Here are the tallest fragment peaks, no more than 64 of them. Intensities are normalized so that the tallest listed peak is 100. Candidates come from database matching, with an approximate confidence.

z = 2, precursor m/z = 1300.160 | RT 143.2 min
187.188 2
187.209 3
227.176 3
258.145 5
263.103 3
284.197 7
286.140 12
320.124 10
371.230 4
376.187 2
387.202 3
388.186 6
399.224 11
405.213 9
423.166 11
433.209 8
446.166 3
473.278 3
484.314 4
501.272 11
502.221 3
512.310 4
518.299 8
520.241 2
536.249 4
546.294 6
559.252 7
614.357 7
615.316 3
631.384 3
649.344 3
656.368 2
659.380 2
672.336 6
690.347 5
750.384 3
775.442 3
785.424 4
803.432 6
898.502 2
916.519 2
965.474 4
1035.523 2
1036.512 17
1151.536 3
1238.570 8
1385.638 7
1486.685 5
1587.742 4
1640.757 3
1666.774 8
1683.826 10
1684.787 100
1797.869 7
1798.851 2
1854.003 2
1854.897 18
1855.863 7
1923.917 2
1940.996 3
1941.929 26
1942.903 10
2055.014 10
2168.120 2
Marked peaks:
1035.52	y9
1683.83	y15
263.10	b2
320.12	b3
433.21	b4
546.29	b5
659.38	b6
803.43	b8
916.52	b9
1666.77	y15-17
1923.92	y18-17
785.42	b8-18
898.50	b9-18
405.21	a4
518.30	a5
631.38	a6
775.44	a8
Peptide call: FDGLLLSGLPTTFSDASQTLISC[+57.0215]R
Chance of being right: 90%
Modifications: carbamidomethylation on C23
Molecular formula: C114H183N29O38S
Monoisotopic mass: 2598.3000 Da
Matched intensity: 19%
Bonds covered: 8 of 23
Observed mass: 2598.305 Da

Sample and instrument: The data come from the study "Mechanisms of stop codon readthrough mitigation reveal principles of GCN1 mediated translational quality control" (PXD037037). Organisms in this study: Caenorhabditis elegans and Homo sapiens. Digestion was done with trypsin. Acquisition: HCD on Q Exactive HF.